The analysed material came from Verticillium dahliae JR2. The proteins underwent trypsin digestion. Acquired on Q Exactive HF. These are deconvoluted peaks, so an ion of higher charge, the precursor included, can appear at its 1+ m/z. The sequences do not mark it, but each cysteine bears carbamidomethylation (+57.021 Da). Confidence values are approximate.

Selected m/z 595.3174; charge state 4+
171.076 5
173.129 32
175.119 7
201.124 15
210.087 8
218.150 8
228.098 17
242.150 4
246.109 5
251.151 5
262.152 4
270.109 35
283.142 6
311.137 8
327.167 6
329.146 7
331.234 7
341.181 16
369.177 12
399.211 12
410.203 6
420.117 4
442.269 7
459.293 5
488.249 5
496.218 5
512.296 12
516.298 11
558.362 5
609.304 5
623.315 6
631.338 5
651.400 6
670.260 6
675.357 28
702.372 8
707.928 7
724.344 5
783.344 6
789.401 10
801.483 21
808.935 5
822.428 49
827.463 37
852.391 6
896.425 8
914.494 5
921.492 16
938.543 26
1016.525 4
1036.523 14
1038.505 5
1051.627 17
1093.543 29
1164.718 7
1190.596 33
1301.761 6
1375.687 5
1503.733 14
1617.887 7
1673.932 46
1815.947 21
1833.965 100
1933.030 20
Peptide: VTGSTVCGSDLHLLHGSVVQLAK (prob. 99%)
Chemical formula: C102H172N30O33S
Mass error: -0.8 ppm
Bonds covered: 14 of 22
Species: Verticillium dahliae
Measured neutral mass: 2377.240 Da
Residues the ladder does not order: V1-T2, G3-T5, G8-D10, G16-V18, A22-K23
Assignments: 173.129 [a2], 201.124 [b2], 218.150 [y2], 228.098 [internal-TGS-H2O], 242.150 [internal-QL], 246.109 [internal-TGS], 251.151 [internal-LH], 327.167 [b4-H2O], 331.234 [y3], 420.117 [internal-CGSD], 442.269 [y4-NH3], 459.293 [y4], 558.362 [y5], 707.928 [y13 2+], 801.483 [y8], 938.543 [y9], 1051.627 [y10], 1164.718 [y11], 1301.761 [y12], 1673.932 [y16], 1815.947 [y17-H2O], 1833.965 [y17], 1933.030 [y18]